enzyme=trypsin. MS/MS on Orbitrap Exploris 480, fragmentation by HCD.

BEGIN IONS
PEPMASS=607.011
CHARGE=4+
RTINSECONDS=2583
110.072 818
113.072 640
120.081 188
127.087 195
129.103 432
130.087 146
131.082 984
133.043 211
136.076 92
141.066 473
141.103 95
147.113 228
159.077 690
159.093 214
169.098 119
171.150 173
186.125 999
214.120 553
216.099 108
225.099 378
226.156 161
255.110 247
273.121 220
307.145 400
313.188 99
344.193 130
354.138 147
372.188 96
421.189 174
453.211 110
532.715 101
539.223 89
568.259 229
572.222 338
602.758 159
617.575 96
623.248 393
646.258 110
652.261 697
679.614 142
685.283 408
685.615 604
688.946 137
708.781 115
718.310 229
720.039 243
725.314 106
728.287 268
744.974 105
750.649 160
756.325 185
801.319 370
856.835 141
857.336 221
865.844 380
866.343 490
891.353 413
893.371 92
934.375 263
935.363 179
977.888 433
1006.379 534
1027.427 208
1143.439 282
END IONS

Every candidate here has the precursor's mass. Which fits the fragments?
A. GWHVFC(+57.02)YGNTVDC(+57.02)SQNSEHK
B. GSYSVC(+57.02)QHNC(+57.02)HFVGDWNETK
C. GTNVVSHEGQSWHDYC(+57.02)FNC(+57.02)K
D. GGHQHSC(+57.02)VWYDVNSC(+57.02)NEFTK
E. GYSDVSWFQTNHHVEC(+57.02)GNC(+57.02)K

Which one? C, GTNVVSHEGQSWHDYC(+57.02)FNC(+57.02)K. Looking at matched b and y ions, we get 1 for A, 1 for B, 23 for C, 2 for D and 4 for E.

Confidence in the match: 0.99
Identified fragments: H immonium = 110.072, F immonium = 120.081, y1-H2O = 129.103, y1-NH3 = 130.087, a2 = 131.082, C(cam) immonium = 133.043, Y immonium = 136.076, b2-H2O = 141.066, y1 = 147.113, b2 = 159.077, W immonium = 159.093, NV-CO internal = 186.125, NV internal = 214.120, TN internal = 216.099, SH internal = 225.099, b3-H2O = 255.110, b3 = 273.121, y2 = 307.145, NVV internal = 313.188, a4 = 344.193, b4 = 372.188, y3 = 421.189, VSHE internal = 453.211, y4 = 568.259, y8++ = 572.222, p-NH3++++ = 602.758, y14+++ = 623.248, y15+++ = 652.261, y16+++ = 685.283, y16+++ 13C = 685.615, y10++ = 708.781, y17+++ = 718.310, y5 = 728.287, y18+++ = 756.325, y12++ = 801.319, y13-H2O++ = 856.835, y13-NH3++ = 857.336, y13++ = 865.844, y13++ 13C = 866.343, y6 = 891.353, y14++ = 934.375, y15++ = 977.888, y7 = 1006.379, y16++ = 1027.427, y8 = 1143.439